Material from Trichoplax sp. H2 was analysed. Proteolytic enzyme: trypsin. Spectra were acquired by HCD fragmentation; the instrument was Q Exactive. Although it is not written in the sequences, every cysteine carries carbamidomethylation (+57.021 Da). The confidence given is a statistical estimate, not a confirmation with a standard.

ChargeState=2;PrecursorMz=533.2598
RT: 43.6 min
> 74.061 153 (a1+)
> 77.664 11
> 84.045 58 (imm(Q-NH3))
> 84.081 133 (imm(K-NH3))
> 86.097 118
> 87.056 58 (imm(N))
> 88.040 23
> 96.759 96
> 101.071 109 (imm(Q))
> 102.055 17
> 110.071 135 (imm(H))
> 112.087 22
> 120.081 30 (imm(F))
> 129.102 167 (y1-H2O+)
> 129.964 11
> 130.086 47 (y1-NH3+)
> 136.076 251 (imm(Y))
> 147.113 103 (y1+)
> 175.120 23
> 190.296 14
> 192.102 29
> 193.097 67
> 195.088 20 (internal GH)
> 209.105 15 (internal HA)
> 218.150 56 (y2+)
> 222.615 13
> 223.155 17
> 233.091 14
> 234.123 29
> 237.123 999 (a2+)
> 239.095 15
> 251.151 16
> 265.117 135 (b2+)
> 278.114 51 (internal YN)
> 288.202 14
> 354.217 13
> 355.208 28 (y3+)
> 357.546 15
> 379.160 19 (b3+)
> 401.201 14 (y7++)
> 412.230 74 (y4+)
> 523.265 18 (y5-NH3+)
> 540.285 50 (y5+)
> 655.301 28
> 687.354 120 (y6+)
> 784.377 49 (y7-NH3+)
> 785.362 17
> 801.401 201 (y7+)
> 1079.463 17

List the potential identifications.
TYNFQGHAK, 0.99

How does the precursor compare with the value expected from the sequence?
Calculated m/z 533.2592 implies an error of +1.0 ppm.

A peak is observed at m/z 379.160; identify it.
Ion b3+ is the peak at m/z 379.160: the first 3 residues (TYN), charge 1+.

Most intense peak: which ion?
The peak at m/z 237.123 is assigned to a2+, which represents the first 2 residues (TY), charge 1+, minus CO.

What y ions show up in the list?
y1, y2, y3, y4, y5, y6 and y7.